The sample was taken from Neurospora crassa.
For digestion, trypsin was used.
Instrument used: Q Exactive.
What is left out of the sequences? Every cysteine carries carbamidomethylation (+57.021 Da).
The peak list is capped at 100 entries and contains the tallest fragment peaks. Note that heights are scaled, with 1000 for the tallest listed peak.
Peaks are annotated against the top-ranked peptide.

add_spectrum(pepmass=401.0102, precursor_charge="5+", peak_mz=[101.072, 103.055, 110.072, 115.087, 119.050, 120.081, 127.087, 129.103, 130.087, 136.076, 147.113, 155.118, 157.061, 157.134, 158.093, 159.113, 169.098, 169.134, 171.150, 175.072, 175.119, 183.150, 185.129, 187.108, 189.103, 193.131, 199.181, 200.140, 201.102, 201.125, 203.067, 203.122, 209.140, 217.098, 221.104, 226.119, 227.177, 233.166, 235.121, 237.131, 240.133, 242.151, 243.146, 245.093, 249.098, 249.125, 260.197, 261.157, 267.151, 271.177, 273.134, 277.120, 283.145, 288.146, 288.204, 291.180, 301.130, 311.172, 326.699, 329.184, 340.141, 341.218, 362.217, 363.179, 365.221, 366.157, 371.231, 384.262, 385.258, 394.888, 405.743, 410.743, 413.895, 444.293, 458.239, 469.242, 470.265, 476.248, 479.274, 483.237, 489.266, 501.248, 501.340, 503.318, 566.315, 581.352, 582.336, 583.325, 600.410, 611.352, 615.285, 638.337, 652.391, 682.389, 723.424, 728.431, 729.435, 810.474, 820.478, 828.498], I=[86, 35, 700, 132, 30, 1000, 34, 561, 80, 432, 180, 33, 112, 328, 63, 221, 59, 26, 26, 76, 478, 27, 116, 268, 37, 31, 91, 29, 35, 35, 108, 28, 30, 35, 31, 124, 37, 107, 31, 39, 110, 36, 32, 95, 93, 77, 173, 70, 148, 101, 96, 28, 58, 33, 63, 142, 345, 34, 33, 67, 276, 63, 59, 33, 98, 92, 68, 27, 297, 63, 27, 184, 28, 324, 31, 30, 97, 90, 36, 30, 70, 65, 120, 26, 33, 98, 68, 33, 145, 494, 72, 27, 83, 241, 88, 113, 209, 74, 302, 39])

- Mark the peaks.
  immonium Q (101.07), immonium H (110.07), immonium F (120.08), immonium Y (136.08), y1-NH3 (158.09), internal-PA (169.10), y1 (175.12), internal-TV (201.13), internal-PQ (226.12), internal-HP (235.12), internal-PAA (240.13), y2-NH3 (271.18), a2 (273.13), y2 (288.20), y5++ (291.18), b2 (301.13), y6++ (326.70), y7++ (362.22), internal-PQH (363.18), y11+++ (394.89), y8++ (410.74), y12+++ (413.90), y4 (444.29), y9++ (479.27), b4-H2O (483.24), b4 (501.25), y5 (581.35), b5 (615.29), y6 (652.39), y7 (723.42), y8 (820.48)

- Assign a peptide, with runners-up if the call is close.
  HYTVNFGPQHPAAHGVLR
Reliability: 99%
Other contenders: none close

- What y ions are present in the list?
  y1, y2, y4, y5, y6, y7, y8, y9, y11 and y12.

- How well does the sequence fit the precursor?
  m/z calculated: 401.0099. Resulting error: +0.9 ppm.